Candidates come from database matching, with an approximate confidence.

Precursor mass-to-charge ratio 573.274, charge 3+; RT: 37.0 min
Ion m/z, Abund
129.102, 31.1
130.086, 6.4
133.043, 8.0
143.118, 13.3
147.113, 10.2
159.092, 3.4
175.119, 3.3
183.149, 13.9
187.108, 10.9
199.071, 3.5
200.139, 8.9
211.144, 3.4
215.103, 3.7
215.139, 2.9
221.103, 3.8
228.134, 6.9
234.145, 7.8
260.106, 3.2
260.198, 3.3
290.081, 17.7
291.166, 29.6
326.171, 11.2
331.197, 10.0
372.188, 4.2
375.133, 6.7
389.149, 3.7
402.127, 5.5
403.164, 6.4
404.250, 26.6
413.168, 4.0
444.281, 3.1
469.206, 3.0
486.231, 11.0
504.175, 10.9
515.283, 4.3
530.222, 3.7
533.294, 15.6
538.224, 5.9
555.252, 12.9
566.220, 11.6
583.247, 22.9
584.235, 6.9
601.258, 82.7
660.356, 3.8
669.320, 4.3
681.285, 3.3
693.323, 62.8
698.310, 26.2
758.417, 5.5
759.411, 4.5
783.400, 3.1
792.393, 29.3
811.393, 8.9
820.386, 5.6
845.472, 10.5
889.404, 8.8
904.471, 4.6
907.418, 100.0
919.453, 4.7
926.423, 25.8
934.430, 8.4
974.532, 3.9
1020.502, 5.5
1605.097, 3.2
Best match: AKGDNDPIDVC(cam)EIGSK (prob. 0.99)
Mods: carbamidomethylation on C11
Chemical formula: C70H116N20O28S
Theoretical neutral mass: 1716.7989 Da
Explained intensity: 81%
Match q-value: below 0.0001
Protein match: Inorganic pyrophosphatase (A0A3Q0KVG2)
Protein positions: 130-145
Taxon: Schistosoma mansoni
Neutral mass: 1716.800 Da
Residues the ladder does not order: A1-K2, G3-D4
Annotated peaks: 129.102 (y1-H2O), 130.086 (y1-NH3), 133.043 (immonium C(cam)), 147.113 (y1), 183.149 (int(PI-CO)), 187.108 (int(DV-CO)), 200.139 (b2), 211.144 (int(PI)), 215.103 (int(DV)), 234.145 (y2), 260.106 (int(VC(cam))), 290.081 (int(C(cam)E)), 291.166 (y3), 326.171 (int(DPI)), 372.188 (b4), 375.133 (int(DVC(cam))), 389.149 (int(VC(cam)E)), 402.127 (int(GDND)), 403.164 (int(C(cam)EI)), 404.250 (y4), 469.206 (b5-NH3), 486.231 (b5), 504.175 (int(DVC(cam)E)), 515.283 (y5-H2O), 533.294 (y5), 583.247 (b6-H2O), 584.235 (b6-NH3), 601.258 (b6), 681.285 (b7-NH3), 693.323 (y6), 698.310 (b7), 783.400 (a8), 792.393 (y7), 811.393 (b8), 889.404 (y8-H2O), 907.418 (y8), 926.423 (b9), 1020.502 (y9)

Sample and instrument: The sample is from Schistosoma mansoni. The sample: material: esophageal fragment; time: adult, 45 days after mouse infection. Proteins were subjected to digestion with trypsin.